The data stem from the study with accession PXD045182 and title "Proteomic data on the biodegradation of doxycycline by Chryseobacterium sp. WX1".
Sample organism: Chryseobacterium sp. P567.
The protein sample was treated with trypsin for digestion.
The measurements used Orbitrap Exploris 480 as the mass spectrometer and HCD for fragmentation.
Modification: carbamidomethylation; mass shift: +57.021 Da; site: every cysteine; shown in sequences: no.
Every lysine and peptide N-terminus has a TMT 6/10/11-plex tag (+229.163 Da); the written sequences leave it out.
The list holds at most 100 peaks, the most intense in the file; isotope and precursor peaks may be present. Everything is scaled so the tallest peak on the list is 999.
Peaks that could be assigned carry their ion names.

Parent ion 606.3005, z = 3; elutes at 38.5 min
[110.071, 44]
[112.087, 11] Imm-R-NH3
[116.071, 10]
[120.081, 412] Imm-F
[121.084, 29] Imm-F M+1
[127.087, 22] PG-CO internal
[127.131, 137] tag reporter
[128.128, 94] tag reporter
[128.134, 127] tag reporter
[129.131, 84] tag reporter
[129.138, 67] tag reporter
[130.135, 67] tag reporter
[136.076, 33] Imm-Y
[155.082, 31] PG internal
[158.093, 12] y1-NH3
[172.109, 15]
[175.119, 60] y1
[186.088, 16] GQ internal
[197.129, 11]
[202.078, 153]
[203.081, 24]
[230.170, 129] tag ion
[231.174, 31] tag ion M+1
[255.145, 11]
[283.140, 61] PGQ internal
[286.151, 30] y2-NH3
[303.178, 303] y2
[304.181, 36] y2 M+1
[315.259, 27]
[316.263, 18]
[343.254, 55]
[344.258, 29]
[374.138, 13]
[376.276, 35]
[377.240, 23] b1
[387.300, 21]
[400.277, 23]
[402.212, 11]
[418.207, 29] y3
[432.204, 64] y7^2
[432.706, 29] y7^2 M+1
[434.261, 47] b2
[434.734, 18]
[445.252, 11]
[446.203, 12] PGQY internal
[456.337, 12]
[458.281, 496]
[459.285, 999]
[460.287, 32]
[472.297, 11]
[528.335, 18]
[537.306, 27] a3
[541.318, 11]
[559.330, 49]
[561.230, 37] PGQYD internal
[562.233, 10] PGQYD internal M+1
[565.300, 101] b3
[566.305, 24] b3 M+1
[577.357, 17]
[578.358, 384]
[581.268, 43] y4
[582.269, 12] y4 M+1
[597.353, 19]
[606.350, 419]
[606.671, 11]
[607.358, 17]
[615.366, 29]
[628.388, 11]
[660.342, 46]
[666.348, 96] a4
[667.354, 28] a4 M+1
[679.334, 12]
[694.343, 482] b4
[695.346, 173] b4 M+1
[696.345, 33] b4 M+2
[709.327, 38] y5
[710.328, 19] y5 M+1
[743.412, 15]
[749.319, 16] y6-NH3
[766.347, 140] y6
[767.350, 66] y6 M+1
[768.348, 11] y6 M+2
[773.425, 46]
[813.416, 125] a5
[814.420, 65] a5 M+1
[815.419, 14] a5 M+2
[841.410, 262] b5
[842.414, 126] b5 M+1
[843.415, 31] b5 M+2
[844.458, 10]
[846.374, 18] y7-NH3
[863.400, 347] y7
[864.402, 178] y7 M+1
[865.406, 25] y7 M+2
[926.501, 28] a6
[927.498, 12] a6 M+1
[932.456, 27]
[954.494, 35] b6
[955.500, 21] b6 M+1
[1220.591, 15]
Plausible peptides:
1) FGMEFLPGQYDQR - 99%
Formula: C80[13C]4H122N19[15N]O23S
Calculated monoisotopic mass: 1815.8817 Da
Bond coverage: 12 of 12
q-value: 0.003